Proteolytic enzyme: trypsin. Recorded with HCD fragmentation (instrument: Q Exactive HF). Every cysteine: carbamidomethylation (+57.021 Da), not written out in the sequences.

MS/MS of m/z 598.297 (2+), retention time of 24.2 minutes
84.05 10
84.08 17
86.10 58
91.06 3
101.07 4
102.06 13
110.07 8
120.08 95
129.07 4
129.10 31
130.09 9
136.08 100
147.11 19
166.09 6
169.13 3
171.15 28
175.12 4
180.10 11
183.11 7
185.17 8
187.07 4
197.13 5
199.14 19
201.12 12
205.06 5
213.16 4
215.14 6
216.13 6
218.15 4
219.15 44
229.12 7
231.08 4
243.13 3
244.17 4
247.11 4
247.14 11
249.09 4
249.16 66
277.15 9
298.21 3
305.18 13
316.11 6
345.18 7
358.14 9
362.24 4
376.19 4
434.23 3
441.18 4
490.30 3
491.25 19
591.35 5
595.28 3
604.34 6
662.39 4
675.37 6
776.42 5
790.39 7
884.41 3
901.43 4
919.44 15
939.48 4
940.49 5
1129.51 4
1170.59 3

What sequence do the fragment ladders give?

The uncharged mass of the precursor at m/z 598.297 (2+) is 1194.579 Da.

y series, read from the C-terminus, starting from water plus a proton (19.018):
y1 147.11: +128.09 = K
y2 218.15: +71.04 = A
y3 305.18: +87.03 = S
y4 434.23: +129.05 = E
y5 491.25: +57.02 = G
y6 604.34: +113.09 = L/I
y7 675.37: +71.03 = A
y8 790.39: +115.02 = D
y9 919.44: +129.05 = E
From: last y ion; to: whole peptide (MH+); difference: 276.15 = a gap (could be L/I + Y, in either order)

What the steps support is <276.15>EDALGESAK; they leave the rest open. L is written for L/I.

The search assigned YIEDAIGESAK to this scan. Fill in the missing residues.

276.15 = YI (calculated 276.147)
Peptide mass: 1194.577 Da (calculated).

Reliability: almost certain
Fragment annotation: 84.05: imm. E-H2O, 84.08: imm. K-NH3, 86.10: imm. L/I, 102.06: imm. E, 129.10: y1-H2O, 130.09: y1-NH3, 136.08: imm. Y, 147.11: y1, 187.07: internal-DA, 201.12: y2-NH3, 215.14: internal-IE-CO, 218.15: y2, 243.13: internal-IE, 249.16: a2, 277.15: b2, 305.18: y3, 316.11: internal-EDA, 434.23: y4, 491.25: y5, 604.34: y6, 675.37: y7, 790.39: y8, 901.43: y9-H2O, 919.44: y9